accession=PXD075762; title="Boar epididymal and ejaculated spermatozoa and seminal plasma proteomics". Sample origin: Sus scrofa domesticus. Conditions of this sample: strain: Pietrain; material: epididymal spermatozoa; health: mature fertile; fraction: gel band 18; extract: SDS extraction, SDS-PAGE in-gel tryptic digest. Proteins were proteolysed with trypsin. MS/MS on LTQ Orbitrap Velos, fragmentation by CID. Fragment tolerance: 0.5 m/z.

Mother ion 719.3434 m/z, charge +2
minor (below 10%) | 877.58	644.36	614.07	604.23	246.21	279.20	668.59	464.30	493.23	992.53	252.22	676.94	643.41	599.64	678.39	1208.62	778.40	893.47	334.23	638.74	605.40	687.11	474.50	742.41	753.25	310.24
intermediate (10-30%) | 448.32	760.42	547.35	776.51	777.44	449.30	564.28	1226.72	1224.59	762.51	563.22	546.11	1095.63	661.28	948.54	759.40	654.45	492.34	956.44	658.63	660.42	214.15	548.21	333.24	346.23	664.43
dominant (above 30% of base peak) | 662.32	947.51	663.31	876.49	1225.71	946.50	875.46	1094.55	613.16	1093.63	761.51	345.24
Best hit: NVMFANVDVDSAR
Chance of being right: 0.99
PTMs: none
Calculated monoisotopic mass: 1436.6718 Da
Intensity explained: 47%
Bond coverage: 10 of 12
Organism: Sus scrofa
Precursor neutral mass: 1436.672 Da
Peak identities:
  214.15 b2
  246.21 y2
  333.24 y3
  345.24 b3
  448.32 y4
  464.30 a4
  492.34 b4
  547.35 y5
  548.21 y5 iso1
  563.22 b5
  613.16 y11^2
  644.36 y6-H2O
  660.42 b6-NH3
  662.32 y6
  759.40 b7-NH3
  761.51 y7
  762.51 y7 iso1
  776.51 b7
  875.46 y8
  946.50 y9
  1093.63 y10
  1224.59 y11